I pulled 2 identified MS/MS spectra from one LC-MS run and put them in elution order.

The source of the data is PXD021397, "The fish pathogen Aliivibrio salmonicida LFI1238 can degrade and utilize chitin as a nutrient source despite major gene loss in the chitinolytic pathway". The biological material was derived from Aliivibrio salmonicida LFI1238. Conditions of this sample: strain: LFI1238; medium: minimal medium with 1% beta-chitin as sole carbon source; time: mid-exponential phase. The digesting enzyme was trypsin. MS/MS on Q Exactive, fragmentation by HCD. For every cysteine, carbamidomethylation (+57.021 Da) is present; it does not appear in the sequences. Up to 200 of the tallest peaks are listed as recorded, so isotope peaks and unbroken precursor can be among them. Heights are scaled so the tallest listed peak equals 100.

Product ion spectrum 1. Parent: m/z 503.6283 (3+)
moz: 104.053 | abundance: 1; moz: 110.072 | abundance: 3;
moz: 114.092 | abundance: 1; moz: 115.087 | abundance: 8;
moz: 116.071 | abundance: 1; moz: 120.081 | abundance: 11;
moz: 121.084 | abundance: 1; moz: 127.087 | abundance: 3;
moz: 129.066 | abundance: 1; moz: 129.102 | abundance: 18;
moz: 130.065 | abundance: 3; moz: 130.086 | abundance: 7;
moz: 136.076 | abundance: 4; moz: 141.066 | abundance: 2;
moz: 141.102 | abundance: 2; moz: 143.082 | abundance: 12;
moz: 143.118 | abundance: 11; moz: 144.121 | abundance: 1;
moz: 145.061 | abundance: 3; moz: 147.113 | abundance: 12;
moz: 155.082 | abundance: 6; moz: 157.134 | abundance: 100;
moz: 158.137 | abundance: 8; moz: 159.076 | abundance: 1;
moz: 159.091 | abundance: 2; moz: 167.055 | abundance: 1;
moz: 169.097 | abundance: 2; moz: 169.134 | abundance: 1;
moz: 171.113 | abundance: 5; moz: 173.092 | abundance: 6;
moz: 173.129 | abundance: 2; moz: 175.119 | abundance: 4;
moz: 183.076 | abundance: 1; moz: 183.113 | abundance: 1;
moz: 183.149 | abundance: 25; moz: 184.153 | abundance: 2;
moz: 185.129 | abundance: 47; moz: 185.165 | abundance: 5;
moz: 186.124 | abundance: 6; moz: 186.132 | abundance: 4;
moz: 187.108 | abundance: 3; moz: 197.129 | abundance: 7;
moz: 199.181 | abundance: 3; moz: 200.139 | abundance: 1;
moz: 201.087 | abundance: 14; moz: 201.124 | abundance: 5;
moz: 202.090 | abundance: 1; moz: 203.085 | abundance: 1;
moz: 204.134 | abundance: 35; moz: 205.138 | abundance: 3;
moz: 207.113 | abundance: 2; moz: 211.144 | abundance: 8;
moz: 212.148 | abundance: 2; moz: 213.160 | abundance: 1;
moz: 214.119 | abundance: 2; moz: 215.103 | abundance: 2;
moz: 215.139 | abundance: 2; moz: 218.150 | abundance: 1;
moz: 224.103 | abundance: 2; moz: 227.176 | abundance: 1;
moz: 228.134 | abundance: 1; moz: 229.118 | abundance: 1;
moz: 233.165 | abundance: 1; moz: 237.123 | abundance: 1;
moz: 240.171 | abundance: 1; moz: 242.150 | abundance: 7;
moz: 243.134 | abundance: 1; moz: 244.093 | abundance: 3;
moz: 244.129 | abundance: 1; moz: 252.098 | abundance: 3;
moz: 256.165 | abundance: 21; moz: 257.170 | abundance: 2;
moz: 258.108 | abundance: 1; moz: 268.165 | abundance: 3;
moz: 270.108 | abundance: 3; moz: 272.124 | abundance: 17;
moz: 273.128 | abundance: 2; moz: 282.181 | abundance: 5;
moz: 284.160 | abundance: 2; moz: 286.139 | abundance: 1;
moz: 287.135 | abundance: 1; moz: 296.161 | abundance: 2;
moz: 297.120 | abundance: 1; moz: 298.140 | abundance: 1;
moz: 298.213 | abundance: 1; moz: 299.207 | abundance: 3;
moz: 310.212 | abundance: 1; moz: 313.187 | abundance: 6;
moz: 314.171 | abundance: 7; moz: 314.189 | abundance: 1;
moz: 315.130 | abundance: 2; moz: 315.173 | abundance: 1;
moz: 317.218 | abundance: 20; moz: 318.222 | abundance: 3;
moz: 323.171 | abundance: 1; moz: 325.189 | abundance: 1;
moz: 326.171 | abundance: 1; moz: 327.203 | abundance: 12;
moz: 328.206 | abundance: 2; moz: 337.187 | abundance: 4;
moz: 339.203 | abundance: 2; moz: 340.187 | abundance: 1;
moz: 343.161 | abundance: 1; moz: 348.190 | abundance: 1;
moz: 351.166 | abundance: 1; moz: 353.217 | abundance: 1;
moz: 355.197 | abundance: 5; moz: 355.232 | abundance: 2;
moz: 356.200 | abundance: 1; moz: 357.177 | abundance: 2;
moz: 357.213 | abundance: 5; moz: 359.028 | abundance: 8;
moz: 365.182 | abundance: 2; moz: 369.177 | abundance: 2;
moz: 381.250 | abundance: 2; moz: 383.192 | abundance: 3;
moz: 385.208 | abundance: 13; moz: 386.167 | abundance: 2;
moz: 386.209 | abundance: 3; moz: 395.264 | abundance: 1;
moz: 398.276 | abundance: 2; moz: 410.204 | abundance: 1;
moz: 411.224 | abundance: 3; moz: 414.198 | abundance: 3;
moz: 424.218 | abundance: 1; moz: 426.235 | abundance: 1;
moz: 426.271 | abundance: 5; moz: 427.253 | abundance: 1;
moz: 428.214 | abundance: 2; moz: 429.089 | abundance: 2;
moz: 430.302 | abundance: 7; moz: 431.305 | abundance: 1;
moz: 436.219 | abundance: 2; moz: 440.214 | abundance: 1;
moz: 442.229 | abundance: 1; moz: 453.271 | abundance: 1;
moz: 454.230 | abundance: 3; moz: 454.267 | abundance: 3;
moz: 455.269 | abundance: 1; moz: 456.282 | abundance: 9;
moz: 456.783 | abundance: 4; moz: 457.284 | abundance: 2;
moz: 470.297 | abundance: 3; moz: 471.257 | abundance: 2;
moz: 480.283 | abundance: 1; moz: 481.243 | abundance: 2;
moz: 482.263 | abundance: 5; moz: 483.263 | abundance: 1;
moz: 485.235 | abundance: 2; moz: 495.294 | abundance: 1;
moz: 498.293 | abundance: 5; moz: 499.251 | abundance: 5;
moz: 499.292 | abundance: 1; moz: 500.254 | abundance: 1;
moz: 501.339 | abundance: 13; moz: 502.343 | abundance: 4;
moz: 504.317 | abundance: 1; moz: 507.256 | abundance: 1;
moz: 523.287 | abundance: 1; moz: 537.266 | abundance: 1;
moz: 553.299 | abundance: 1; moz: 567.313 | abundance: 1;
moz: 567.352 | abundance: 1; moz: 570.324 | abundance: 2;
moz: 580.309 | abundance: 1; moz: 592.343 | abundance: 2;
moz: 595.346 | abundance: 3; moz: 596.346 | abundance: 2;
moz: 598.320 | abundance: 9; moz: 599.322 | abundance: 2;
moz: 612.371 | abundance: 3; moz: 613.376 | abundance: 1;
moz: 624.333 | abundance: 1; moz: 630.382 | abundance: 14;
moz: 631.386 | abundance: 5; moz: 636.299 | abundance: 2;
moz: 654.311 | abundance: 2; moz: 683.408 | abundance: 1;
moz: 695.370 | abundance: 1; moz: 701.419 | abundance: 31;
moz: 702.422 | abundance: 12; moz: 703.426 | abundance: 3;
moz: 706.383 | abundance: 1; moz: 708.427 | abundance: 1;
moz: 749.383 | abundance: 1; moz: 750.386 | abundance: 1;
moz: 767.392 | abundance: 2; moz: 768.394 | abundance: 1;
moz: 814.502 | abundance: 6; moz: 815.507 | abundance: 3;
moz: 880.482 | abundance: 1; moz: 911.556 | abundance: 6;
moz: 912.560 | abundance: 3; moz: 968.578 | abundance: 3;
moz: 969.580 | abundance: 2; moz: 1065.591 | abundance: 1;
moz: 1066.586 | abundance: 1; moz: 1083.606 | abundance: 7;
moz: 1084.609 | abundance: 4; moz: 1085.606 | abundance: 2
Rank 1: AIAAVN[Deamidated]GPIAEALIGK, 99%
Share of listed intensity explained: 76%
From protein: Enolase (eno, B6EKL8)
Observed mass: 1507.863 Da
Order not shown by the fragments: A1-I2
Annotation: 115.087: internal AA-28; 127.087: internal GP-28; 129.102: y1-18; 130.086: y1-17; 143.082: internal AA; 143.118: internal AV-28; 144.121: internal AV-28 iso1; 147.113: y1; 155.082: internal GP; 157.134: a2; 158.137: a2 iso1; 171.113: internal AV; 173.092: internal AE-28; 183.076: internal AE-18; 183.149: internal PI-28; 184.153: internal PI-28 iso1; 185.129: b2; 186.124: y2-18; 186.132: b2 iso1; 187.108: y2-17; 199.181: internal LI-28; 201.087: internal AE; 202.090: internal AE iso1; 204.134: y2; 205.138: y2 iso1; 211.144: internal PI; 212.148: internal PI iso1; 215.103: internal VN[Deamidated]; 227.176: internal LI; 242.150: internal AAV; 256.165: b3; 257.170: b3 iso1; 268.165: internal GPI; 270.108: internal N[Deamidated]GP; 272.124: internal VN[Deamidated]G; 273.128: internal VN[Deamidated]G iso1; 282.181: internal PIA; 286.139: internal AVN[Deamidated]; 296.161: internal IAE-18; 298.213: internal ALI; 299.207: y3-18; 314.171: internal IAE; 315.173: internal IAE iso1; 317.218: y3; 318.222: y3 iso1; 327.203: b4; 328.206: b4 iso1; 339.203: internal GPIA; 343.161: internal AVN[Deamidated]G; 355.232: internal IAAV; 357.177: internal AAVN[Deamidated]; 369.177: internal VN[Deamidated]GP; 383.192: internal N[Deamidated]GPI; 385.208: internal IAEA; 386.209: internal IAEA iso1; 398.276: a5; 411.224: internal PIAE; 426.271: b5; 427.253: internal EALI; 430.302: y4; 431.305: y4 iso1; 456.282: y9^2+; 456.783: y9^2+ iso1; 457.284: y9^2+ iso2; 482.263: internal PIAEA; 483.263: internal PIAEA iso1; 501.339: y5; 502.343: y5 iso1; 523.287: b6-18; 570.324: a7; 580.309: b7-18; 595.346: internal PIAEAL; 596.346: internal PIAEAL iso1; 598.320: b7; 599.322: b7 iso1; 612.371: y6-18; 613.376: y6-18 iso1; 630.382: y6; 631.386: y6 iso1; 683.408: y7-18; 695.370: b8; 701.419: y7; 702.422: y7 iso1; 703.426: y7 iso2; 814.502: y8; 815.507: y8 iso1; 911.556: y9; 912.560: y9 iso1; 968.578: y10; 969.580: y10 iso1; 1065.591: y11-18; 1066.586: y11-18 iso1; 1083.606: y11; 1084.609: y11 iso1; 1085.606: y11 iso2

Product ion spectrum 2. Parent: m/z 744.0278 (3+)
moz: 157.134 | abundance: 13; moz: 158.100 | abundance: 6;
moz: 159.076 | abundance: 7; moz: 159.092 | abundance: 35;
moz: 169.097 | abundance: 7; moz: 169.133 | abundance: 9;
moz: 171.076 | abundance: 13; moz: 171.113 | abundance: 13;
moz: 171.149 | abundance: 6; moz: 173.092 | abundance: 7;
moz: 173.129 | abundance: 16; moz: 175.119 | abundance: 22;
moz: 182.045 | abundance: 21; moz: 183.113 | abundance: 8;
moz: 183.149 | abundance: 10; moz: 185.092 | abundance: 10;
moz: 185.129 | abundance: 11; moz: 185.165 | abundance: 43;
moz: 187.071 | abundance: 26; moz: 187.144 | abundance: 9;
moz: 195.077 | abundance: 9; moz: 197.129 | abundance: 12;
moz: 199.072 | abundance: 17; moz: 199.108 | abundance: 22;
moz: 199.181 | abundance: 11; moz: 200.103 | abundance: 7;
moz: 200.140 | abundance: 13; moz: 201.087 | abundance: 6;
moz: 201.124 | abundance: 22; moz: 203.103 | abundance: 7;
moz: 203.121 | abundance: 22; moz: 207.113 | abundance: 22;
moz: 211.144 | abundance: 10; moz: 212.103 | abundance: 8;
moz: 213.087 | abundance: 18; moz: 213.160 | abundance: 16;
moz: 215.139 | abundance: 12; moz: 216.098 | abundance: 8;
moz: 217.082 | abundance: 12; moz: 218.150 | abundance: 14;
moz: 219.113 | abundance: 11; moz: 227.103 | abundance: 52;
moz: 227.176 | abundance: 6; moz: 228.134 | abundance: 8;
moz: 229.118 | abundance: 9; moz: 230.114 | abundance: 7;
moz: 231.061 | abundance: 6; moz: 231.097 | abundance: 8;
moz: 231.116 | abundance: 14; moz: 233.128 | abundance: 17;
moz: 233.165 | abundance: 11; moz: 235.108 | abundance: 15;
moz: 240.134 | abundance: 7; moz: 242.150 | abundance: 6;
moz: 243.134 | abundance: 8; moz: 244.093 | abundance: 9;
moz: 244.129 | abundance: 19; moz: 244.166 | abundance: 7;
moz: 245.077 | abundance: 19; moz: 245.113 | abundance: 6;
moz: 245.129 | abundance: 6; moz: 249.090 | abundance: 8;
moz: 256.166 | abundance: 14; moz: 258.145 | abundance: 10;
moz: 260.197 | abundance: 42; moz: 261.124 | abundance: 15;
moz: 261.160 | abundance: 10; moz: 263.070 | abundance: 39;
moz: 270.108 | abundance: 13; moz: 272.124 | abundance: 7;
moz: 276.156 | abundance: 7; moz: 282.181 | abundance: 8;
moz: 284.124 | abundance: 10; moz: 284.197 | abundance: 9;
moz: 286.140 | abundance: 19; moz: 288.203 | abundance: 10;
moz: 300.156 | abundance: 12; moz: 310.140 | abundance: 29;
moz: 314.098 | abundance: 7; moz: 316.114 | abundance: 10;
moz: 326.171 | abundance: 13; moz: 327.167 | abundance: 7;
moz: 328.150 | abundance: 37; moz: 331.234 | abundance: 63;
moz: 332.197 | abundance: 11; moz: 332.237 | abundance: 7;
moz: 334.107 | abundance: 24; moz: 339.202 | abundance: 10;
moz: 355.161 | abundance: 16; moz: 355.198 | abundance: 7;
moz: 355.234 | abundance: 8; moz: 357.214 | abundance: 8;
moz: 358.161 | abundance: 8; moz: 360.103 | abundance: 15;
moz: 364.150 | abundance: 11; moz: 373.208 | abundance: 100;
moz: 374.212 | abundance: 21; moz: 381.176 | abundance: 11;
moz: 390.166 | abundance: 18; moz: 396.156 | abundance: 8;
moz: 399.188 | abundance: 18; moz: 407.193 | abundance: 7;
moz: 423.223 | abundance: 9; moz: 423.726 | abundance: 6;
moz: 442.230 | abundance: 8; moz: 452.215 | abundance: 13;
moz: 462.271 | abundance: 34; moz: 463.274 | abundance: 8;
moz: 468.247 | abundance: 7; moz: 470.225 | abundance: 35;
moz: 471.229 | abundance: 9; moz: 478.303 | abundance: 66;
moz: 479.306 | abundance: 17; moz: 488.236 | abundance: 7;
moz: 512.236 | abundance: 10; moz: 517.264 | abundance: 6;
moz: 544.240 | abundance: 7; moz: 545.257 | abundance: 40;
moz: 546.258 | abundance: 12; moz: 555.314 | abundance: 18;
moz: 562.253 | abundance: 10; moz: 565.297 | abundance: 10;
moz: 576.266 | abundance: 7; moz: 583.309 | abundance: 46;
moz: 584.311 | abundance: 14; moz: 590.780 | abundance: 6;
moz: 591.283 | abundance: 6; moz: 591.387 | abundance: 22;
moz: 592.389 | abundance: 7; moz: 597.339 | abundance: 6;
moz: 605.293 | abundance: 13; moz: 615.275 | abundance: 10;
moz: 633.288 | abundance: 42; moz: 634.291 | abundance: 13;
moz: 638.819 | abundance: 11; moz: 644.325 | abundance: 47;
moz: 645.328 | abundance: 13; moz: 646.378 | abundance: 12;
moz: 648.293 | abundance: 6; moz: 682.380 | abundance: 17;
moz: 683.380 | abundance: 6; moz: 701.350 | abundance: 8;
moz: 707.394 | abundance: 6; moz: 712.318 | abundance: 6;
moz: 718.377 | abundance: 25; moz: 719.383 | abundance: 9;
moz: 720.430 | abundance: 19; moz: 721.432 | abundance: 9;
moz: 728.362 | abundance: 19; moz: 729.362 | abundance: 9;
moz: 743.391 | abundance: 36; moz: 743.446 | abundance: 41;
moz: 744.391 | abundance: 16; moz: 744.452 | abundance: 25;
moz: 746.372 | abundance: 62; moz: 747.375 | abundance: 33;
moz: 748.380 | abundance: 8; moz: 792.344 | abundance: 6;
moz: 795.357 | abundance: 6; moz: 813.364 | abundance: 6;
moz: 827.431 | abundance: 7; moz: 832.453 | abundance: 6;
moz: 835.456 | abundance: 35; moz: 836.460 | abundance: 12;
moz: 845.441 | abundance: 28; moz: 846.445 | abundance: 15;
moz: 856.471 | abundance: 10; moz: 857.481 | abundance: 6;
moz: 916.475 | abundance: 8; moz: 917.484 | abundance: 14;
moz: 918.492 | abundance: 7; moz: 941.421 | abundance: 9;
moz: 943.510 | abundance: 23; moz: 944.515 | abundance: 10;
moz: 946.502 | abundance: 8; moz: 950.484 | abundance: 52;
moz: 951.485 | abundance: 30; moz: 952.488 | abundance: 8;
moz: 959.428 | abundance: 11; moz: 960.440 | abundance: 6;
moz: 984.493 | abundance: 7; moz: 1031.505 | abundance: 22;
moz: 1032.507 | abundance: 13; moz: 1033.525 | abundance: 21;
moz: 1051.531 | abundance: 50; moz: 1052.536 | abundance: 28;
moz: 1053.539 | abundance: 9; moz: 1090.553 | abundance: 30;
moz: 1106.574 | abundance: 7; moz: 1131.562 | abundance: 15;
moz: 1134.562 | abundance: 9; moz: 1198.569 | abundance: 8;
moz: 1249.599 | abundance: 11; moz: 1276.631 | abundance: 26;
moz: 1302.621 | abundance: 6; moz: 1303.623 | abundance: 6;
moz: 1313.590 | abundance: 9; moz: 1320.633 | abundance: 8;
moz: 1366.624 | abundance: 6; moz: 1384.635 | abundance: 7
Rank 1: YPETAALVADM[Oxidation]TDDEIFALK via the M+1 peak, 99%
Share of listed intensity explained: 43%
From protein: Pyruvate dehydrogenase E1 component (aceE, B6ELF6)
Observed mass: 2229.062 Da (M+1 peak)
Order not shown by the fragments: Y1-P2, T4-A5, L19-K20
Annotation: 233.128: a2; 244.129: internal TAA; 256.166: internal AAL; 260.197: y2; 261.124: b2; 284.197: internal ALV; 286.140: internal VAD; 310.140: internal PET-18; 328.150: internal PET; 331.234: y3; 332.197: internal IFA; 332.237: y3 iso1; 334.107: internal ADM[Oxidation]; 355.234: internal AALV; 357.214: internal TAAL; 358.161: internal DEI; 360.103: internal DDE; 390.166: b3; 399.188: internal PETA; 470.225: internal PETAA; 471.229: internal PETAA iso1; 478.303: y4; 479.306: y4 iso1; 517.264: y9-18^2+; 544.240: b5-18; 562.253: b5; 583.309: internal PETAAL; 584.311: internal PETAAL iso1; 590.780: y10-18^2+; 591.283: y10-18^2+ iso1; 591.387: y5; 592.389: y5 iso1; 605.293: a6; 615.275: b6-18; 633.288: b6; 634.291: b6 iso1; 648.293: y11-18^2+; 718.377: a7; 719.383: a7 iso1; 720.430: y6; 721.432: y6 iso1; 728.362: b7-18; 729.362: b7-18 iso1; 746.372: b7; 747.375: b7 iso1; 748.380: b7 iso2; 827.431: b8-18; 835.456: y7; 836.460: y7 iso1; 845.441: b8; 846.445: b8 iso1; 916.475: b9; 917.484: b9 iso1; 918.492: b9 iso2; 950.484: y8; 951.485: y8 iso1; 952.488: y8 iso2; 1031.505: b10; 1032.507: b10 iso1; 1033.525: y9-18; 1051.531: y9; 1052.536: y9 iso1; 1053.539: y9 iso2; 1134.562: y10-64; 1198.569: y10; 1249.599: y11-64; 1313.590: y11; 1320.633: y12-64; 1366.624: y12-18; 1384.635: y12